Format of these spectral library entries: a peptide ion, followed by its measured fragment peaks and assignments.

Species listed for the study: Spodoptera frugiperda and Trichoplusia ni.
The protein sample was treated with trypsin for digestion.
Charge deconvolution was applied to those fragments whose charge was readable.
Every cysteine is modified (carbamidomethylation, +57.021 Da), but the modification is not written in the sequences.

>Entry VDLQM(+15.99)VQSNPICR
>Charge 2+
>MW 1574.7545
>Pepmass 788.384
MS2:
ion 140.954: 0.07
ion 148.707: 0.07
ion 178.236: 0.58
ion 210.109: 0.10
ion 215.102: 0.16 b2
ion 335.148: 0.12 y2
ion 345.437: 0.10
ion 545.286: 0.46 y4
ion 659.324: 0.18 y5
ion 746.364: 0.58 y6
ion 874.424: 1.00 y7
ion 875.872: 0.13
ion 973.487: 0.94 y8
ion 1056.529: 0.40 y9-CH4SO
ion 1120.536: 0.19 y9
ion 1382.582: 0.13
ion 1422.596: 0.11
Est. probability: 0.99

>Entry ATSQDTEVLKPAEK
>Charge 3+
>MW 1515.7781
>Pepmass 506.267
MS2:
ion 127.087: 0.13
ion 129.103: 0.19 y1-H2O
ion 130.086: 0.07 y1-NH3
ion 145.097: 0.42 a2
ion 147.113: 0.09 y1
ion 147.396: 0.09
ion 147.420: 0.06
ion 149.045: 0.09
ion 155.081: 0.10 b2-H2O
ion 161.075: 0.04
ion 161.091: 0.04 internal TS-CO
ion 167.056: 0.04
ion 171.076: 0.03 internal TS-H2O
ion 173.092: 0.30 b2
ion 181.061: 0.08
ion 189.088: 0.07 internal TS
ion 199.072: 0.08
ion 216.098: 0.26 internal SQ
ion 242.114: 0.04 b3-H2O
ion 244.094: 0.04 internal QD
ion 276.157: 0.05 y2
ion 279.135: 0.12
ion 281.050: 0.03
ion 282.052: 0.04
ion 283.049: 0.12
ion 298.140: 0.09 internal PAE
ion 299.062: 0.10
ion 300.063: 0.20
ion 301.060: 0.35
ion 328.113: 0.04 internal DTE-H2O
ion 331.126: 0.09 internal SQD
ion 345.978: 0.03
ion 346.123: 0.04 internal DTE
ion 347.973: 0.04
ion 362.027: 0.04
ion 401.989: 0.04
ion 417.037: 0.08
ion 418.035: 0.32
ion 426.238: 0.05 y4-H2O
ion 427.552: 0.08
ion 443.563: 0.04
ion 444.246: 0.78 y4
ion 445.191: 0.07 internal DTEV
ion 457.157: 0.04
ion 543.206: 0.04
ion 561.214: 0.08
ion 572.342: 0.30 y5
ion 620.337: 0.04 y11-H2O²⁺
ion 655.345: 0.04
ion 663.856: 0.04 y12-H2O²⁺
ion 685.424: 0.37 y6
ion 714.873: 0.07 y13-NH3²⁺
ion 723.385: 0.04 y13²⁺
ion 784.499: 0.38 y7
ion 822.341: 0.08
ion 913.530: 0.19 y8
ion 914.546: 0.11
ion 1014.586: 0.12 y9
ion 1129.611: 1.00 y10
ion 1240.650: 0.44 y11-NH3
ion 1257.673: 0.19 y11
ion 1291.661: 0.11
ion 1344.702: 0.96 y12
ion 1409.730: 0.15
Est. probability: 0.99

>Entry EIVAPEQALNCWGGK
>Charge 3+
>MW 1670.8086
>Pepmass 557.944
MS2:
ion 120.081: 0.15
ion 129.102: 0.44 y1-H2O
ion 130.086: 0.06 y1-NH3
ion 147.113: 0.30 y1
ion 147.412: 0.48
ion 147.420: 0.12
ion 150.717: 0.07
ion 156.291: 0.06
ion 197.128: 0.11
ion 201.124: 0.07
ion 204.135: 0.08 y2
ion 215.140: 0.40 a2
ion 227.103: 0.27 internal PE
ion 243.135: 0.16 b2
ion 260.198: 0.09
ion 261.158: 0.15 y3
ion 298.177: 0.16
ion 305.079: 0.08
ion 315.163: 0.09
ion 324.192: 0.17 b3-H2O
ion 346.124: 0.12
ion 355.162: 0.31 internal PEQ
ion 361.243: 0.13
ion 426.199: 0.17 internal APEQ
ion 607.262: 0.12 y5
ion 630.299: 0.14 y11²⁺
ion 721.310: 1.00 y6
ion 834.402: 0.41 y7
ion 905.432: 0.57 y8
ion 1016.477: 0.10 y9-NH3
Est. probability: 0.99

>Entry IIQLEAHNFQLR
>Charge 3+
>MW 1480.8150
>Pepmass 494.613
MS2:
ion 120.080: 0.02 immonium F
ion 129.103: 0.12
ion 136.075: 0.03
ion 171.113: 0.05
ion 175.119: 0.08 y1
ion 178.208: 0.05
ion 178.240: 0.04
ion 183.113: 0.05
ion 196.145: 0.03
ion 197.128: 0.05
ion 198.087: 0.07
ion 199.181: 0.26 a2
ion 200.138: 0.05
ion 214.156: 0.05
ion 216.099: 0.12
ion 227.175: 0.03 b2
ion 242.150: 0.06
ion 243.133: 0.08
ion 246.090: 0.03
ion 284.162: 0.08
ion 284.641: 0.03
ion 288.203: 0.03 y2
ion 315.167: 0.06
ion 329.129: 0.05
ion 341.660: 0.07
ion 399.199: 0.03
ion 402.200: 0.02
ion 407.209: 0.06
ion 419.224: 0.05 y10³⁺
ion 429.722: 0.08
ion 430.218: 0.05
ion 477.214: 0.06
ion 513.232: 0.10
ion 530.258: 0.24
ion 563.331: 0.06 y4
ion 596.269: 0.03
ion 611.310: 0.03
ion 613.293: 0.37
ion 619.326: 0.19 y10-H2O²⁺
ion 631.301: 0.18
ion 677.373: 0.23 y5
ion 684.867: 0.09 y11²⁺
ion 685.380: 0.03
ion 710.306: 0.13
ion 727.334: 0.22
ion 727.466: 0.02
ion 728.322: 0.31
ion 745.349: 1.00
ion 778.373: 0.04
ion 795.396: 0.08
ion 814.431: 0.34 y6
ion 824.384: 0.02
ion 830.437: 0.11
ion 840.412: 0.05
ion 841.409: 0.07
ion 842.396: 0.02
ion 858.433: 0.44
ion 860.427: 0.03
ion 874.411: 0.04
ion 885.468: 0.22 y7
ion 1014.511: 0.26 y8
ion 1127.601: 0.21 y9
ion 1238.633: 0.58 y10-NH3
ion 1255.656: 0.09 y10
Est. probability: 0.99

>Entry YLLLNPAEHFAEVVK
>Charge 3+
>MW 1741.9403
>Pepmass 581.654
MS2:
ion 120.026: 0.01
ion 120.081: 0.07 immonium F
ion 130.086: 0.03 y1-NH3
ion 136.076: 0.45 immonium Y
ion 136.088: 0.02
ion 147.113: 0.07 y1
ion 147.393: 0.05
ion 147.416: 0.06
ion 188.035: 0.02
ion 199.181: 0.10 internal LL-CO
ion 227.175: 0.14 internal LL
ion 228.135: 0.06 internal LN
ion 246.181: 0.04 y2
ion 249.160: 0.48 a2
ion 277.155: 0.30 b2
ion 341.219: 0.02 internal LLN
ion 356.181: 0.03
ion 545.325: 0.02 y5
ion 612.310: 0.02 y11-NH3²⁺
ion 667.304: 0.02
ion 677.863: 0.09
ion 692.402: 0.02 y6
ion 779.406: 0.03
ion 782.350: 0.03
ion 829.457: 0.11 y7
ion 881.413: 0.03
ion 896.378: 0.03
ion 958.498: 0.16 y8
ion 980.487: 0.02
ion 1030.552: 0.04
ion 1126.590: 1.00 y10
ion 1128.606: 0.08
ion 1240.632: 0.36 y11
ion 1466.802: 0.23 y13
Est. probability: 0.99